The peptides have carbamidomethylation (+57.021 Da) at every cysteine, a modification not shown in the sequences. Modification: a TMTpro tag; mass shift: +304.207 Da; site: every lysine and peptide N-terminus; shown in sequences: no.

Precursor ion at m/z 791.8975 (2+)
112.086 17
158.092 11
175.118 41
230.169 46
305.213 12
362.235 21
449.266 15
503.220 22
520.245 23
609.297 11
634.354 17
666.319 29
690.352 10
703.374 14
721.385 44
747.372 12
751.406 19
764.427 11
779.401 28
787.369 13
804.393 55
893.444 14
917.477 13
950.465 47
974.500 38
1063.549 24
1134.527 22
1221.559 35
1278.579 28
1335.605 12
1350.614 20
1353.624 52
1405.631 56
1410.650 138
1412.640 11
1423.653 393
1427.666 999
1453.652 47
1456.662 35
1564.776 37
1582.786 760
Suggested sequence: GSCGIGGGIGGGSSR
Confidence in the match: 90%
Close rivals: n/a
Mods: only the fixed ones
Formula: C56[13C]7H108N20[15N]2O23S
Monoisotopic mass: 1581.7854 Da
Precursor mass error: -3.1 ppm
Intensity explained: 40%
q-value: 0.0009
Order not shown by the fragments: G10-S14
Peak assignments:
m/z 1582.79: precursor
m/z 804.39: y10
m/z 950.47: b8
m/z 175.12: y1
m/z 974.50: y12
m/z 1221.56: y14
m/z 666.32: b4
m/z 779.40: b5
m/z 1063.55: b9
m/z 520.25: y6
m/z 503.22: y6-NH3
m/z 1134.53: y13
m/z 362.24: b1
m/z 751.41: a5
m/z 112.09: immonium R-NH3
m/z 449.27: b2
m/z 893.44: b7
m/z 787.37: y10-NH3
m/z 917.48: y11
m/z 305.21: cleaved tag
m/z 747.37: y9
m/z 609.30: b3
m/z 158.09: y1-NH3
m/z 690.35: y8

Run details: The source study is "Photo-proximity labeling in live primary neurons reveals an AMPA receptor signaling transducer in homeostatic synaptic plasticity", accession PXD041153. The sample was prepared from Rattus norvegicus. The sample: material: primary neurons. Digestion of the proteins employed trypsin. Spectrometer: Orbitrap Exploris 480. Fragment peaks have been charge-reduced to 1+ wherever their charge could be determined.